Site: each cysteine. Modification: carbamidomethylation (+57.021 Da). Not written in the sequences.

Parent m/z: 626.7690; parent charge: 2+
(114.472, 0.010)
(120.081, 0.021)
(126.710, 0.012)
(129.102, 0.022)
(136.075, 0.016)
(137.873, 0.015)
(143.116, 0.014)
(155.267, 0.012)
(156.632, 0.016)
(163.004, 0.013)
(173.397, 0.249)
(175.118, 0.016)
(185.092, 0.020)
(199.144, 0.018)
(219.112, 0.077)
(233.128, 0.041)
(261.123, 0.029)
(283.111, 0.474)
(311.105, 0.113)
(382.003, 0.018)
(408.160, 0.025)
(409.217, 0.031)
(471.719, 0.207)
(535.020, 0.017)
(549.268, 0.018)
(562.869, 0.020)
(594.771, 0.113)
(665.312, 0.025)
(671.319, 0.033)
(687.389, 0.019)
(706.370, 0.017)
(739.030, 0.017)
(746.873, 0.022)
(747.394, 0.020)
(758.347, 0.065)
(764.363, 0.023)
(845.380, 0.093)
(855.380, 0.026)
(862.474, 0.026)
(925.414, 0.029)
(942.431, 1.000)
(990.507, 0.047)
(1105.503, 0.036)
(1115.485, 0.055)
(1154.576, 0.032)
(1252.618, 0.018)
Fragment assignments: 175.118 (y1) | 409.217 (y3) | 671.319 (y5) | 758.347 (y6) | 845.380 (y7) | 942.431 (y8) | 471.719 (y8++) | 1105.503 (y9) | 311.105 (b2) | 408.160 (b3) | 925.414 (y8-NH3) | 283.111 (a2) | 594.771 (precursor-CH4SO++) | 185.092 (internal PS) | 233.128 (internal YP-CO) | 261.123 (internal YP) | 120.081 (immonium F) | 136.075 (immonium Y)
What it could be:
#1 M(ox)YPSSFDYAR | 99%
Chemical formula: C56H77N13O18S | Calculated mass: 1251.5230 Da | Backbone bonds with an ion: 7 of 9 | Precursor neutral mass: 1251.523 Da

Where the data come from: Organism(s): Ferrimicrobium acidiphilum DSM 19497. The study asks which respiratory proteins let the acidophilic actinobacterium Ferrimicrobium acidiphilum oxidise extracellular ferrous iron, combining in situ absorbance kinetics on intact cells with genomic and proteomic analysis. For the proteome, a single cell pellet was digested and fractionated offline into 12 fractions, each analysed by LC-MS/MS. Sample conditions: run type: fraction series; strain: DSM 19497; material: cells; fraction: basic reverse phase fraction 09. Proteins were proteolysed with trypsin. Fragment spectra were generated by HCD and measured on Orbitrap Fusion.